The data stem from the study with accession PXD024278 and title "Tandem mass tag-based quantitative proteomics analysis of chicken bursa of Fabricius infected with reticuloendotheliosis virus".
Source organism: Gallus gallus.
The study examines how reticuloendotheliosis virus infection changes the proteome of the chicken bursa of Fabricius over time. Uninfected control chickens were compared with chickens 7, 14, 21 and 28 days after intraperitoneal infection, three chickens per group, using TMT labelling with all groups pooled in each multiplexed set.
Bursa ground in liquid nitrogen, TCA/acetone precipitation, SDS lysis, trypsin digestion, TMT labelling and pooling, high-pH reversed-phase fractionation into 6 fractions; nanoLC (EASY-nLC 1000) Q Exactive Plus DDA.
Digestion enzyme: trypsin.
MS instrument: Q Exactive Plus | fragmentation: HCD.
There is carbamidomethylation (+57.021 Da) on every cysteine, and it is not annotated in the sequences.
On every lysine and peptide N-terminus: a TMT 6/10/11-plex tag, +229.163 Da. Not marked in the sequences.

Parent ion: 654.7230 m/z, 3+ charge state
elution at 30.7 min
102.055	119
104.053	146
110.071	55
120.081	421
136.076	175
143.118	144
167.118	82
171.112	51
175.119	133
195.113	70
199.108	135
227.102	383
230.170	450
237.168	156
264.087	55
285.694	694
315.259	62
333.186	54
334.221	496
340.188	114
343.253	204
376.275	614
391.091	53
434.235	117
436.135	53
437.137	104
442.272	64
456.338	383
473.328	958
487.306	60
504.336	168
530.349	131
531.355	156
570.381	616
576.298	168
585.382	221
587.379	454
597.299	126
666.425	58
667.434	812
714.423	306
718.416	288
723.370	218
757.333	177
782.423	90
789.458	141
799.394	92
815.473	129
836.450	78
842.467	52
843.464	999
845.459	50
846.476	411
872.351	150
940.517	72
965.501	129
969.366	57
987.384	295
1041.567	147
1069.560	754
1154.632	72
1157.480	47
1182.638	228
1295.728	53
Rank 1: LLEEEPELLPPPK, 99%
Modifications: only the fixed ones
Elemental formula: C86[13C]8H154N16[15N]2O26
Theoretical neutral mass: 1961.1491 Da
Precursor error: -1.0 ppm
Intensity explained: 64%
Cleavages seen: 12 of 12
Source protein: Centrosomal protein 131 (CEP131, A0A8V1ADG7)
Residues: 455-467
Measured neutral mass: 1961.147 Da
Marked peaks:
ion	m/z
y1	376.275
y2	473.328
y2 2+	237.168
y3	570.381
y3 2+	285.694
y4	667.434
y4 2+	334.221
b1	343.253
b2	456.338
b3	585.382
b4	714.423
b5	843.464
b6	940.517
b7	1069.560
b8	1182.638
b9	1295.728
a1	315.259
a5	815.473
a7	1041.567
internal PP-CO	167.118
internal PP	195.113
internal EP-CO	199.108
internal EP	227.102
internal PEL	340.188
imm(E)	102.055
tag ion	230.170